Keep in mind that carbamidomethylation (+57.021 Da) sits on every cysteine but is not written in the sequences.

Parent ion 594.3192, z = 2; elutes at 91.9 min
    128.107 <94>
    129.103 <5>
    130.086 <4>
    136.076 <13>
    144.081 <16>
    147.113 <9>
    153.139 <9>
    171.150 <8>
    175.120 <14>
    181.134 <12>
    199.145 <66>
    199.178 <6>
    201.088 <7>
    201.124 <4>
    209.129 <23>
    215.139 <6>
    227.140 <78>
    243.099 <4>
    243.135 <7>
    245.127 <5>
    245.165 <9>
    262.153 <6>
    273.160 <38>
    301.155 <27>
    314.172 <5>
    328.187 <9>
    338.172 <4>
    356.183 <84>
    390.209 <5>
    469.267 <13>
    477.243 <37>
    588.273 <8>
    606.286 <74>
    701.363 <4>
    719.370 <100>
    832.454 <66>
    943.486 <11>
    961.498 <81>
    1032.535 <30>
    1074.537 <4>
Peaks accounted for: 175.12 (y1), 262.15 (y2), 390.21 (y3), 477.24 (y4), 606.29 (y5), 719.37 (y6), 832.45 (y7), 961.50 (y8), 1032.54 (y9), 227.14 (b2), 356.18 (b3), 469.27 (b4), 245.13 (y2-NH3), 588.27 (y5-H2O), 701.36 (y6-H2O), 943.49 (y8-H2O), 209.13 (b2-H2O), 338.17 (b3-H2O), 128.11 (a1), 199.15 (a2), 328.19 (a3), 201.09 (internal AE), 215.14 (internal EL-CO), 243.14 (internal EL), 314.17 (internal AEL)
Possible identities:
- [Acetyl]-LAELLESQSR - probable, 85%
Calculated monoisotopic mass: 1186.6194 Da; Precursor mass error: +3.8 ppm; Share of listed intensity explained: 83%; Cleavages seen: 9 of 9; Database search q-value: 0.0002; Protein: Mitochondrial aldehyde dehydrogenase (692889, Q2F5Y9); Protein positions: 80-89; Organism: Bombyx mori

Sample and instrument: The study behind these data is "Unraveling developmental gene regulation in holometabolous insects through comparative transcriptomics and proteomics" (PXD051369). Sample organism: Bombyx mori. Sample conditions: material: whole animal; time: pupa, day 3 post-pupation; stage: pupa. Digestion: trypsin. Instrument and fragmentation method: Orbitrap Exploris 480, HCD.